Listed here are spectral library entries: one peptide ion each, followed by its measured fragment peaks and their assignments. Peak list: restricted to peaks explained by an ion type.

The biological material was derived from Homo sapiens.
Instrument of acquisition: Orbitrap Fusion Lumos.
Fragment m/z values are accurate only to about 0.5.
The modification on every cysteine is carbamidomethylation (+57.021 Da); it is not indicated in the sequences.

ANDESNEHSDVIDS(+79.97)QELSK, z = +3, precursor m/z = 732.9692
{129.2, 32} (y1-H2O)
{147.1, 32} (y1)
{169.1, 39} (b2-NH3)
{186.1, 37} (b2)
{234.2, 30} (y2)
{347.3, 32} (y3)
{771.4, 24} (y6)
{788.5, 86} (y7-H3PO4 or b14-H2O++)
{835.5, 100} (y15-H3PO4++)
{884.4, 81} (y15++)
{886.5, 29} (y7)
{899.9, 28} (y16-H3PO4++)
{949.0, 80} (y16++)
{1006.4, 70} (y17++)
Assignment confidence: fairly high, 95%

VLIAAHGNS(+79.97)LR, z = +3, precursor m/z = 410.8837
{175.1, 38} (y1)
{185.2, 100} (a2)
{213.2, 27} (b2)
{288.2, 41} (y2)
{303.2, 33} (b6++)
{333.3, 77} (y6-H3PO4++)
{382.3, 39} (y6++)
{404.4, 56} (y8-H3PO4++)
{418.0, 24} (y7++)
{453.2, 20} (y8++)
{605.4, 33} (b6)
{665.4, 24} (y6-H3PO4)
{807.4, 19} (y8-H3PO4)
Assignment confidence: high, 99%

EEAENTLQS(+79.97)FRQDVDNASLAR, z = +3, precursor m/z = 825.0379
{231.2, 44} (a2)
{259.1, 37} (b2)
{312.2, 32} (b3-H2O)
{330.2, 31} (b3)
{446.4, 20} (y4)
{622.9, 31} (y11++)
{631.4, 41} (y6)
{656.2, 21} (b6-H2O)
{696.5, 40} (y12++)
{730.9, 52} (y13-H3PO4++)
{746.6, 29} (y7)
{780.0, 36} (y13++)
{794.9, 100} (y14-H3PO4++)
{835.1, 26} (y14-H2O++)
{851.6, 61} (y15-H3PO4++)
{900.5, 26} (y15++)
{902.0, 79} (y16-H3PO4++)
{950.8, 53} (y16++)
{959.1, 97} (y17-H3PO4++)
{999.5, 21} (y17-NH3++ or y17-H2O++)
{1008.1, 37} (y17++)
{1014.6, 21} (b17++)
{1023.6, 46} (y18-H3PO4++)
{1059.2, 60} (y19-H3PO4++)
{1108.0, 22} (y19++)
Assignment confidence: high, 99%